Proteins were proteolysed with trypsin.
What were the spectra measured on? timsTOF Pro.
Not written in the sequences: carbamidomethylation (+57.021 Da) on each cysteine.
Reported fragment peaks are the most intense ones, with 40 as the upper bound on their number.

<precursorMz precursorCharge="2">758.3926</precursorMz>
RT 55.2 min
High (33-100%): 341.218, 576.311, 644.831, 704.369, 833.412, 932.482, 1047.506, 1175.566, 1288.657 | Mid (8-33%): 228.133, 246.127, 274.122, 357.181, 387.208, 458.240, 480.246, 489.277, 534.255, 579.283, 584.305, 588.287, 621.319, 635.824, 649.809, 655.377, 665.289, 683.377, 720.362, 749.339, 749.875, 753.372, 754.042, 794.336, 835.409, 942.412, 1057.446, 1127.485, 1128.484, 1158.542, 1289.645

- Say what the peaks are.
  - 1047.506: y9
- 1175.566: y10
- 833.412: y7
- 704.369: y6
- 341.218: b3
- 576.311: y5
- 1288.657: y11
- 644.831: y11++
- 932.482: y8
- 588.287: y10++
- 489.277: y4
- 584.305: b5
- 228.133: b2
- 1158.542: y10-NH3
- 579.283: y10-H2O++
- 683.377: b6
- 655.377: a6
- 635.824: y11-H2O++
- 749.875: precursor-NH3++

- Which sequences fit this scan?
  NLIQDVEQSNLSR
Chance of being right: 99%
Further peaks fit a co-eluting peptide: CLIANFEMGNDTK (2+), giving b2 274.122, b3 387.208, y5 534.255, y6 665.289, y7 794.336